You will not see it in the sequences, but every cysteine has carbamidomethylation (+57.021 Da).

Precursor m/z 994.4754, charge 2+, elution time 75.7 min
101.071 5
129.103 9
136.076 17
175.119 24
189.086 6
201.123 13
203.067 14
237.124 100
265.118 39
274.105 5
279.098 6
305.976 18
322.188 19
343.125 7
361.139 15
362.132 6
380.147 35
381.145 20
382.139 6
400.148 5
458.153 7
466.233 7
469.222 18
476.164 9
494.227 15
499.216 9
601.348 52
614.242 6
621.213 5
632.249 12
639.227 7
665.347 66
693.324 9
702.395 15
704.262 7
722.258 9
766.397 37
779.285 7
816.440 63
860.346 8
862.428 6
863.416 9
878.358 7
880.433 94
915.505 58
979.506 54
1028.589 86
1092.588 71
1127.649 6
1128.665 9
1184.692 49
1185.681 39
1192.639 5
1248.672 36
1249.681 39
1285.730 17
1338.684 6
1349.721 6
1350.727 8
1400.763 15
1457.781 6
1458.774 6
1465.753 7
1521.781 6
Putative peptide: TYDSGN[+0.9840]TGVLVNTPVM[+15.9949]FR (confidence 95%)
Modifications: deamidation on N6 and oxidation on M16 | Chemical formula: C86H134N22O30S | Precursor error: +0.3 ppm | Intensity explained: 78% | From protein: (R)-2-hydroxy-4-methylpentanoate CoA-transferase (hadA, Q5U921) | Organism: Clostridioides difficile
Fragment ions:
  175.119 y1 +R
  322.188 y2 +F
  469.222 y3 +M[+15.9949]
  665.347 y5 +PV
  766.397 y6 +T
  880.433 y7 +N
  979.506 y8 +V
  1092.588 y9 +L
  1248.672 y11 +GV
  1349.721 y12 +T
  1521.781 y14 +GN[+0.9840]
  862.428 y16^2 +DS
  265.118 b2 +TY
  380.147 b3 +D
  639.227 b6 +SGN[+0.9840]
  601.348 y5-64
  702.395 y6-64
  816.440 y7-64
  863.416 y7-17
  915.505 y8-64
  1028.589 y9-64
  1285.730 y12-64
  1400.763 y13-64
  1457.781 y14-64
  362.132 b3-18
  621.213 b6-18
  722.258 b7-18
  779.285 b8-18
  878.358 b9-18
  237.124 a2
  203.067 int. DS
  274.105 int. GN[+0.9840]T
  279.098 int. YD
  361.139 int. SGN[+0.9840]T
  136.076 immonium Y
  1249.681 y11 iso1
  1350.727 y12 iso1
  1458.774 y14-64 iso1

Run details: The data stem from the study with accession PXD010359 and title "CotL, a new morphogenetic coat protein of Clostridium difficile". The sample was prepared from Clostridioides difficile 630. The sample: strain: 630; material: spores; extract: total spore proteins, urea 8 M. The protein sample was treated with trypsin for digestion. Measured on Q Exactive HF (HCD).